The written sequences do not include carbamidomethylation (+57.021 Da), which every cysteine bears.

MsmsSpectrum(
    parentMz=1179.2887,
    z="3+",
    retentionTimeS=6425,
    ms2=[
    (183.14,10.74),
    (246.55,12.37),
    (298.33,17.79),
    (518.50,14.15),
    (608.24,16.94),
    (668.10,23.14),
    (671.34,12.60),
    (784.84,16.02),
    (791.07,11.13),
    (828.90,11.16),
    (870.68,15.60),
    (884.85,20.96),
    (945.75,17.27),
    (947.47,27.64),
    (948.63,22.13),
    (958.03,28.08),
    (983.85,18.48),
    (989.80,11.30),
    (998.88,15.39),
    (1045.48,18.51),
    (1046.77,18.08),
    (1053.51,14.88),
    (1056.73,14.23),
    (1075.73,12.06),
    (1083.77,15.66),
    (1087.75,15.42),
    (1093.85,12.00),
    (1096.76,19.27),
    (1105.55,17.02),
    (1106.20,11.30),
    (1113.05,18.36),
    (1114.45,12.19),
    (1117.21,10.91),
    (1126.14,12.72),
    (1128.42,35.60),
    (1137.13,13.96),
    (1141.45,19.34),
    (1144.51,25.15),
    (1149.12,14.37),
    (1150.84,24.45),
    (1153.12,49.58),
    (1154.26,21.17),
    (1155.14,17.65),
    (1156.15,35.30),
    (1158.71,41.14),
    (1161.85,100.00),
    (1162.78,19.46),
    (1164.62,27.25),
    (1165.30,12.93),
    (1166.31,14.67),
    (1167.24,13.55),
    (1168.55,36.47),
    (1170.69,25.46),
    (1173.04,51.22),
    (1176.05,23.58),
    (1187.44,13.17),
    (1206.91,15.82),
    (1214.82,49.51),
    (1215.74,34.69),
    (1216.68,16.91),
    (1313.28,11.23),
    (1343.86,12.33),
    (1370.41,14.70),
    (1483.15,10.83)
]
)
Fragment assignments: [(671.34, "b13++"), (884.85, "y16++ or b17++"), (947.47, "y8"), (1046.77, "y9"), (1141.45, "y31+++"), (1161.85, "b22++"), (1214.82, "y11"), (1215.74, "y11 iso1"), (1343.86, "y12")]
Likeliest peptide: GGMDIEEIAAKEPEALIQVVVEPAVGLQQFQAR
Confidence: high
Calculated monoisotopic mass: 3534.8392 Da
Mass error: +1.4 ppm
Bond coverage: 6 of 32
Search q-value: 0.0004
From protein: Succinate--CoA ligase [ADP-forming] subunit beta (mtkA, A0A1S1P402)
Protein positions: 129-161
Residues whose order the peaks leave open: M3-P13, E14-V21, P23-A24, G26-R33

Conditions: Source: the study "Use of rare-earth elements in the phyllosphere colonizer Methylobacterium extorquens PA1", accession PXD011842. Derived from Methylorubrum extorquens PA1. Sample details: strain: PA1; material: bacterial cells; setting: in planta (Arabidopsis thaliana phyllosphere). Protease used: trypsin. The fragmentation method was HCD, and the measurements were made on Orbitrap Fusion. Fragment m/z values are accurate only to about 0.5.